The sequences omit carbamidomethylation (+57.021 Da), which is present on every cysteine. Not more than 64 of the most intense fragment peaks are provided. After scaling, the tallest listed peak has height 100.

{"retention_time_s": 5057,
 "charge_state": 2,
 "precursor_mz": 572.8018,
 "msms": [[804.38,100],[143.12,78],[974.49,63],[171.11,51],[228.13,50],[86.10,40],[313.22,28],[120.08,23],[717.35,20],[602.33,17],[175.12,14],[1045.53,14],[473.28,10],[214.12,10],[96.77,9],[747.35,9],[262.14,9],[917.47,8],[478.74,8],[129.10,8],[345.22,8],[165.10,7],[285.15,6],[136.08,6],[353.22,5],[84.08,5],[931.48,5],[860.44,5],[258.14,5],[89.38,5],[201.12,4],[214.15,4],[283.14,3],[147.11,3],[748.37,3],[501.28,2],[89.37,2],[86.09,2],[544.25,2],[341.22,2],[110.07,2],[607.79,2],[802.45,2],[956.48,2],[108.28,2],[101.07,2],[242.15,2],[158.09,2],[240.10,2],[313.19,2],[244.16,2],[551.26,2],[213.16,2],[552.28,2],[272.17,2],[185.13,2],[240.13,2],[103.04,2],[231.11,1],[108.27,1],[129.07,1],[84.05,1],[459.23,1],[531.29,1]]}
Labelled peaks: 175.12 y1+ +R; 345.22 y3+ +GI; 473.28 y4+ +Q; 602.33 y5+ +E; 717.35 y6+ +D; 804.38 y7+ +S; 917.47 y8+ +I; 974.49 y9+ +G; 1045.53 y10+ +A; 171.11 b2+ +VA; 228.13 b3+ +G; 341.22 b4+ +I; 158.09 y1-NH3+; 956.48 y9-H2O+; 478.74 y9-H2O++; 143.12 a2+; 313.22 a4+; 129.07 internal-AG; 201.12 internal-IS; 240.13 internal-GIS-H2O; 242.15 internal-AGI; 258.14 internal-GIS; 84.05 E-H2O immonium; 86.10 L/I immonium; 101.07 Q immonium
Peptide: VAGISDEQGIR
Probability: 99%
Not ruled out: n/a
Mods: none | Elemental formula: C47H81N15O18 | Precursor error: +0.6 ppm | Backbone bonds with an ion: 9 of 10 | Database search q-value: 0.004 | Cleavage: one end was not made by the enzyme | Residues whose order the peaks leave open: G9-I10

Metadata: Digestion enzyme: trypsin. Fragmentation: HCD; instrument: Q Exactive.